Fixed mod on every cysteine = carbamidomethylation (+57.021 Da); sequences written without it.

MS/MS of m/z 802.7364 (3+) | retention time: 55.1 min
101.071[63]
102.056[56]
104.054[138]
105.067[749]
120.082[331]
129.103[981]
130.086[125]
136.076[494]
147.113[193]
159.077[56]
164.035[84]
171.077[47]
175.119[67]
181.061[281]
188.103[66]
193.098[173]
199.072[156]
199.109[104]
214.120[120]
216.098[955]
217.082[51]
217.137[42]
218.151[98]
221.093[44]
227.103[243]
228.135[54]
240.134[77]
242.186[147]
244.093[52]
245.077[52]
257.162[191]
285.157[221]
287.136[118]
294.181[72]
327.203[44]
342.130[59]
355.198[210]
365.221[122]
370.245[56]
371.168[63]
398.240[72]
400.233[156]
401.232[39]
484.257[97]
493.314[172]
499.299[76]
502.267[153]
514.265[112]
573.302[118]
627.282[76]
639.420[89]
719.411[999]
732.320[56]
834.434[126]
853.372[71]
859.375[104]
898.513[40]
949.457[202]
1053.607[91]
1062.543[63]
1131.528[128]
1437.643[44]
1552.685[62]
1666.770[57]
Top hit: SQAGGVIKIDEDMLDDPEKFAK - 0.99
Molecular formula: C104H168N26O37S | Monoisotopic mass: 2405.1784 Da | Mass error: +3.7 ppm | Explained intensity: 57% | Bond coverage: 12 of 21 | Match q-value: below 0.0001 | Order not shown by the fragments: S1-Q2, G4-I9, E11-M13, P17-E18
Fragment annotation:
ion	m/z
y1	147.113
y2	218.151
y3	365.221
y4	493.314
y6	719.411
y7	834.434
y8	949.457
y9	1062.543
y12	1437.643
y13	1552.685
b2	216.098
b3	287.136
y1-H2O	129.103
y1-NH3	130.086
b2-NH3	199.072
a2	188.103
GGV internal	214.120
AGGV internal	285.157
GGVI internal	327.203
DPE internal	342.130
PEK internal	355.198
PEKF internal	502.267
PEKFA internal	573.302
imm(Q)	101.071
imm(E)	102.056
imm(M)	104.054
imm(F)	120.082

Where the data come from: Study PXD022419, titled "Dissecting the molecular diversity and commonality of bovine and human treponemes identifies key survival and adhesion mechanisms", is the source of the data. Enzyme: trypsin. Spectra from Q Exactive.